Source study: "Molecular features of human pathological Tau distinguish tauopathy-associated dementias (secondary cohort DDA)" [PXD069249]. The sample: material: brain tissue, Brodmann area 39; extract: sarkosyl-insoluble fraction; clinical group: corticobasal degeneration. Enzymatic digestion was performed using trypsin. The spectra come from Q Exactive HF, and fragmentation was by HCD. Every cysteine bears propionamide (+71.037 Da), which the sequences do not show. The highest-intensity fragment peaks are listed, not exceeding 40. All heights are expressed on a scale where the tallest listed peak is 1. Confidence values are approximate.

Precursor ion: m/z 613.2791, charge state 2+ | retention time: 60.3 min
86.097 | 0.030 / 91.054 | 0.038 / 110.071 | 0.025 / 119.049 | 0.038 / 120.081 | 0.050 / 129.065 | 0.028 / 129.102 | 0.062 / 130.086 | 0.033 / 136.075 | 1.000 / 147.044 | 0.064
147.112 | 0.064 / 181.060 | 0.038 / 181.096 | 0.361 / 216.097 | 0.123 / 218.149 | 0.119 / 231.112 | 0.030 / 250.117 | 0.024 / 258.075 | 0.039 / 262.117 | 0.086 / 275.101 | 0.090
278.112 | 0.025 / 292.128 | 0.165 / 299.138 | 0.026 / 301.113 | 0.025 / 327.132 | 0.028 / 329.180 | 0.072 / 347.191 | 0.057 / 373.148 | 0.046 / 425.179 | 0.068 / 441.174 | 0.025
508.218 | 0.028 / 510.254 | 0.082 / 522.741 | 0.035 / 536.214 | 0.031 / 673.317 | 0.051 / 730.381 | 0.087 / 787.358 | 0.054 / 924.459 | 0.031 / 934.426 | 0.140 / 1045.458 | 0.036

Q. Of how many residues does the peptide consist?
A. 9 residues.

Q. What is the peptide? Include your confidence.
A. YQFNYYEAK
Reliability: 99%

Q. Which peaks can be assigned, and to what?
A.
m/z 147.112: y(1)+
m/z 218.149: y(2)+
m/z 347.191: y(3)+
m/z 510.254: y(4)+
m/z 673.317: y(5)+
m/z 787.358: y(6)+
m/z 934.426: y(7)+
m/z 292.128: b(2)+
m/z 129.102: y(1)-H2O+
m/z 130.086: y(1)-NH3+
m/z 329.180: y(3)-H2O+
m/z 1045.458: y(8)-NH3+
m/z 522.741: y(8)-H2O++
m/z 275.101: b(2)-NH3+
m/z 536.214: b(4)-NH3+
m/z 250.117: internal NY-CO
m/z 262.117: internal FN
m/z 278.112: internal NY
m/z 299.138: internal YY-CO
m/z 327.132: internal YY
m/z 425.179: internal FNY
m/z 441.174: internal NYY
m/z 120.081: imm. F
m/z 136.075: imm. Y

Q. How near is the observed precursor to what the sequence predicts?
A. Using the theoretical m/z of 613.2798, one obtains an error of -1.2 ppm.

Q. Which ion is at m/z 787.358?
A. Identity of m/z 787.358: y(6)+ - the last 6 residues (NYYEAK), charge 1+.

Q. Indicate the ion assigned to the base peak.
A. m/z: 136.075 | Ion: imm. Y | Description: the immonium ion of tyrosine

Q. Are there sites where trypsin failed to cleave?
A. The peptide contains none.